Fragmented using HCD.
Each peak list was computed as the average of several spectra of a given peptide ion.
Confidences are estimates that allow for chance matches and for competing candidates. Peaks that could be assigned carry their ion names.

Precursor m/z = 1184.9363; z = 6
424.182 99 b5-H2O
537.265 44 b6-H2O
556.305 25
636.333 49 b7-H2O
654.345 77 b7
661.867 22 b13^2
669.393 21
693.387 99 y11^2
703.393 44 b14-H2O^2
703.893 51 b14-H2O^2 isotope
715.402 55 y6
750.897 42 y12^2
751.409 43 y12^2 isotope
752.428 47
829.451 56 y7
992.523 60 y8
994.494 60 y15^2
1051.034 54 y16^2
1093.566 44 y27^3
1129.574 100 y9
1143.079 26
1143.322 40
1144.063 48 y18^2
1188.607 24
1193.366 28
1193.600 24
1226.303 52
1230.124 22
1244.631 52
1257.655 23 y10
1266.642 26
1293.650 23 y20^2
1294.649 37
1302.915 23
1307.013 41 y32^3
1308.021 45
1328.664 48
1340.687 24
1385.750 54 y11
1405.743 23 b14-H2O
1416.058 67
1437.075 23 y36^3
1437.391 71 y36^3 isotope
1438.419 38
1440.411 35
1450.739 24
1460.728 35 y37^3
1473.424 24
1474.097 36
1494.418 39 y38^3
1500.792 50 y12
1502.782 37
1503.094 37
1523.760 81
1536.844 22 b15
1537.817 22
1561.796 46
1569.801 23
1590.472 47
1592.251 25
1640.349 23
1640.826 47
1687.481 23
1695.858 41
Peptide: ESGPALVKPTQTLTLTC[Carbamidomethyl]TFSGFSLSTAGM[Oxidation]SVGWIRQPPGKALEWLADIWWDDKKHYNPSLKDR
Estimated probability: 0.50
Alternatives: ESGPALVKPTQTLTLTC[Carbamidomethyl]TFSGFSLSTAGMSVGW[Oxidation]IRQPPGKALEWLADIWWDDKKHYNPSLKDR (0.20); ESGPALVKPTQTLTLTC[Carbamidomethyl]TFSGFSLSTAGMSVGWIRQP[Oxidation]PGKALEWLADIWWDDKKHYNPSLKDR (0.05); ESGPALVKPTQTLTLTC[Carbamidomethyl]TFSGFSLSTAGMSVGWIRQPP[Oxidation]GKALEWLADIWWDDKKHYNPSLKDR (0.05)